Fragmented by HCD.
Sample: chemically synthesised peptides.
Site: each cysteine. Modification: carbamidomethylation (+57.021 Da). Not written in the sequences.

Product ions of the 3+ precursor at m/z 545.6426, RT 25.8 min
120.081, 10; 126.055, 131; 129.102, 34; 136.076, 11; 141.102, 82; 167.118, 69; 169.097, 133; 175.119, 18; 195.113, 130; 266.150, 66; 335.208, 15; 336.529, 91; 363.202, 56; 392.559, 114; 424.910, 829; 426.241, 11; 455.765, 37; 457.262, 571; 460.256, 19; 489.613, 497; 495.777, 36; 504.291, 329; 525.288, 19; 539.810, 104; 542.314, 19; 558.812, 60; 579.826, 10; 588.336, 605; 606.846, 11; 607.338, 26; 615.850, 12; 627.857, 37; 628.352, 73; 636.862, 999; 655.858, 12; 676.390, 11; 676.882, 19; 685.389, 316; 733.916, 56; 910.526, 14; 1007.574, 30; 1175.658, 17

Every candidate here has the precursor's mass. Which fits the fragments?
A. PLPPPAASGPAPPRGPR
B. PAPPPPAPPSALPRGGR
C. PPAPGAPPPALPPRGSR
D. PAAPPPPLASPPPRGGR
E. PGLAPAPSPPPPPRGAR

It is B, PAPPPPAPPSALPRGGR. The counts of b and y ions that match are 2 for A, 17 for B, 6 for C, 7 for D and 1 for E.

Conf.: almost certain
Peak identities: 175.119 = y1, 542.314 = y5, 910.526 = y9, 455.765 = y9++, 1007.574 = y10, 504.291 = y10++, 539.810 = y11++, 1175.658 = y12, 588.336 = y12++, 636.862 = y13++, 685.389 = y14++, 457.262 = y14+++, 733.916 = y15++, 489.613 = y15+++, 169.097 = b2, 266.150 = b3, 363.202 = b4, 460.256 = b5, 628.352 = b7, 525.288 = y5-NH3, 495.777 = y10-NH3++, 579.826 = y12-NH3++, 627.857 = y13-H2O++, 676.390 = y14-H2O++, 676.882 = y14-NH3++, 141.102 = a2, 335.208 = a4, 167.118 = int PP-CO, 195.113 = int PP